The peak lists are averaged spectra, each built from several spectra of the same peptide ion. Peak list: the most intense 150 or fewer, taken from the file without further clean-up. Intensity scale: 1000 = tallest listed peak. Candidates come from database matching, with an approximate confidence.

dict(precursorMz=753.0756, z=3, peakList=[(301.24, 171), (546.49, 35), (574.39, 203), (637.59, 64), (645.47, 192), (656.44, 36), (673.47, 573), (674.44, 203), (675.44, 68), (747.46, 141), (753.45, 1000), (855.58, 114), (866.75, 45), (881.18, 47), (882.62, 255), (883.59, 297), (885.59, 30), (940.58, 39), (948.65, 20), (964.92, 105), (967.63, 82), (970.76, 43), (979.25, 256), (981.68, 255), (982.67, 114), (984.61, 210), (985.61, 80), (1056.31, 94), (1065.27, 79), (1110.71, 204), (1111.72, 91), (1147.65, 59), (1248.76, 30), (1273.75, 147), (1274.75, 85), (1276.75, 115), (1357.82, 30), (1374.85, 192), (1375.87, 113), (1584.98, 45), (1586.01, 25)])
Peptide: RGISC[+57.0215]VPITYEVNLRPTPGK
How sure: 0.90
Mods: carbamidomethylation on C5; Chemical formula: C99H165N29O29S; Bonds covered: 8 of 19
Peak annotations:
b6: 673.47
b8: 883.59
b17 2+: 979.25
y9: 981.68
y8: 882.62
b9: 984.61
y10: 1110.71
b5 or b10 2+: 574.39
b6 isotope: 674.44
a6: 645.47
y12: 1374.85
y3: 301.24
y11: 1273.75
prec-H2O 3+: 747.46
b11: 1276.75
y9 isotope: 982.67
a8: 855.58
b19 2+: 1056.31
y10 isotope: 1111.72
y11 isotope: 1274.75
b9-NH3: 967.63
b9 isotope: 985.61
y11 2+: 637.59
b10: 1147.65
y14: 1584.98
b6-NH3: 656.44
a11: 1248.76
y14 isotope: 1586.01

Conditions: The material is from Zea mays. Fragmentation method: HCD. MS2 resolution: low (0.5 m/z tolerance).